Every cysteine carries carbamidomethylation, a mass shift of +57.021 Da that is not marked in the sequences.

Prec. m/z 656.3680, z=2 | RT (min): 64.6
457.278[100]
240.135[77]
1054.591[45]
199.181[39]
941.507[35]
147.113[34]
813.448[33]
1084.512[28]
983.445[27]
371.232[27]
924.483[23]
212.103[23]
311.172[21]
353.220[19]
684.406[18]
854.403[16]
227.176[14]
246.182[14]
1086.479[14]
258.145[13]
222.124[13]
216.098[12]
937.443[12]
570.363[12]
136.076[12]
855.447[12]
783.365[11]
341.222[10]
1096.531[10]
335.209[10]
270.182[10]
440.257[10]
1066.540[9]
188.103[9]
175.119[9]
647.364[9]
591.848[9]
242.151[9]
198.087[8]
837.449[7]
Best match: EKLQENLPNVK
Confidence: 99%
PTMs: none; Chemical formula: C57H98N16O19; Share of listed intensity explained: 64%; Cleavages seen: 9 of 10; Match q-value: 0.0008; Protein's organism: Bombyx mori; Measured neutral mass: 1310.721 Da; Specificity: one end was not made by the enzyme; Residues the ladder does not order: P8-N9
Peak identities:
457.278[100] "y4"
240.135[77] "b2-H2O"
1054.591[45] "y9"
199.181[39] "?"
941.507[35] "y8"
147.113[34] "y1"
813.448[33] "y7"
1084.512[28] "?"
983.445[27] "?"
371.232[27] "b3"
924.483[23] "y8-NH3"
212.103[23] "PN internal"
311.172[21] "PNV internal"
353.220[19] "b3-H2O"
684.406[18] "y6"
854.403[16] "?"
227.176[14] "?"
246.182[14] "y2"
1086.479[14] "?"
258.145[13] "b2"
222.124[13] "?"
216.098[12] "?"
937.443[12] "?"
570.363[12] "y5"
136.076[12] "?"
855.447[12] "?"
783.365[11] "?"
341.222[10] "?"
1096.531[10] "?"
335.209[10] "?"
270.182[10] "?"
440.257[10] "?"
1066.540[9] "?"
188.103[9] "?"
175.119[9] "?"
647.364[9] "precursor-H2O++"
591.848[9] "y10++"
242.151[9] "LQ internal"
198.087[8] "?"
837.449[7] "b7-H2O"

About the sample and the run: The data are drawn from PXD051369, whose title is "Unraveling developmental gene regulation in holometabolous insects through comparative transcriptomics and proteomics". The biological material was derived from Bombyx mori. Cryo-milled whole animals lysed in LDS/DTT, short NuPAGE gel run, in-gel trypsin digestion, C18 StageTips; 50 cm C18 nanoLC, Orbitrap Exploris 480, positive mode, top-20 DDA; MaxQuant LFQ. Recorded for this sample: material: whole animal; time: egg, freshly laid (white); stage: egg. Enzyme: trypsin. Fragmentation was carried out by HCD, with Orbitrap Exploris 480 as the instrument.